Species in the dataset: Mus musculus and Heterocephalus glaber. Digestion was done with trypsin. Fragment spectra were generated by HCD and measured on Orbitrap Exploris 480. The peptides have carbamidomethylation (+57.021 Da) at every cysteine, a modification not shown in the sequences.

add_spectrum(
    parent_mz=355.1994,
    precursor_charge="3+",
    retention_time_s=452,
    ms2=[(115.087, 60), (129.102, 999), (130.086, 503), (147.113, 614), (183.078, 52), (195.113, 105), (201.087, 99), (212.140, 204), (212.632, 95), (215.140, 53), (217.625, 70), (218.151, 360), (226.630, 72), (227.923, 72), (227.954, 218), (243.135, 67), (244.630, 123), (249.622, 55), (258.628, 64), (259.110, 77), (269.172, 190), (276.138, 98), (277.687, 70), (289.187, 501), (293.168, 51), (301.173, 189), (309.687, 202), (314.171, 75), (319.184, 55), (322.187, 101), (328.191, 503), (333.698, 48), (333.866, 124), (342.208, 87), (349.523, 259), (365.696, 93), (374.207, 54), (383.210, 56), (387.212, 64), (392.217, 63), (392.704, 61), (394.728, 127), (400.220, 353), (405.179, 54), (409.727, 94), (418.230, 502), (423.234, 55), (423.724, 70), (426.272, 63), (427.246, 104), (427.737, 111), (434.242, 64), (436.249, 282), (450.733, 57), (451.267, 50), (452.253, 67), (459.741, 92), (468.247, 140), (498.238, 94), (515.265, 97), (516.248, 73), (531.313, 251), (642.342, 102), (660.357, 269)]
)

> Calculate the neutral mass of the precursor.
1062.576 Da, which is the difference m/z − 1.00728 multiplied by 3.

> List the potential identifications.
1. KM[Oxidation]KELEAAK (prob. 99%)

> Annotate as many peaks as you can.
y1-H2O (129.102) | y1-NH3 (130.086) | y1 (147.113) | int. EA-H2O (183.078) | int. EA (201.087) | b2-CH4SO (212.140) | int. EL-CO (215.140) | y2 (218.151) | int. EL (243.135) | b4-NH3 2+ (258.628) | b2-NH3 (259.110) | b2 (276.138) | y3 (289.187) | int. LEA (314.171) | prec-CH4SO 3+ (333.866) | prec-NH3 3+ (349.523) | y7 2+ (394.728) | y4-H2O (400.220) | int. M[Oxidation]KE (405.179) | y4 (418.230) | b7 2+ (423.724) | y8-CH4SO 2+ (436.249) | b8-NH3 2+ (450.733) | y8 2+ (468.247) | b4-H2O (515.265) | b4-NH3 (516.248) | y5 (531.313) | y6-H2O (642.342) | y6 (660.357)

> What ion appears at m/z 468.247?
At m/z 468.247: y8 2+, corresponding to the last 8 residues (MKELEAAK), charge 2+.

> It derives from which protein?
Protein kinase C and casein kinase substrate in neurons protein 1 (Pacsin1, Q61644, Mus musculus), residues 146 to 154; number of other genes with the same peptide: 2.